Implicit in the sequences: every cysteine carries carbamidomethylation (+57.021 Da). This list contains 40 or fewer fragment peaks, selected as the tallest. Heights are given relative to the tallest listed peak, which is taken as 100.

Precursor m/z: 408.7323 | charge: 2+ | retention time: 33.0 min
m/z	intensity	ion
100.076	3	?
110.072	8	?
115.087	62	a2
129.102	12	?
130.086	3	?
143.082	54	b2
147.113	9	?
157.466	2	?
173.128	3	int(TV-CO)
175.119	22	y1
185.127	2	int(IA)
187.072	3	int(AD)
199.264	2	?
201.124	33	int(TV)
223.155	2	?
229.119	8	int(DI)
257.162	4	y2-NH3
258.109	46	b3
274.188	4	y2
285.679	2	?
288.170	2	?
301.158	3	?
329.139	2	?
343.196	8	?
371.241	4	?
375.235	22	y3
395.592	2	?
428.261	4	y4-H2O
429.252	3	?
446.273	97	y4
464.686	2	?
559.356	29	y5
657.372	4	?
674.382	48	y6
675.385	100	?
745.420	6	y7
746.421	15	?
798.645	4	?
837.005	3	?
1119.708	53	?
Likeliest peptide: AADIATVR
Estimated confidence: very high, 99%
Chemical formula: C34H61N11O12; Share of listed intensity explained: 64%; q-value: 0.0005; Source protein: Male fertility factor kl3 (kl-3, A8Y5B7); Precursor neutral mass: 815.450 Da

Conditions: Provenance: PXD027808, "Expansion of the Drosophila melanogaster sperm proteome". The sample originates from Drosophila melanogaster. Proteolysis was carried out with trypsin. Spectrometer: Q Exactive.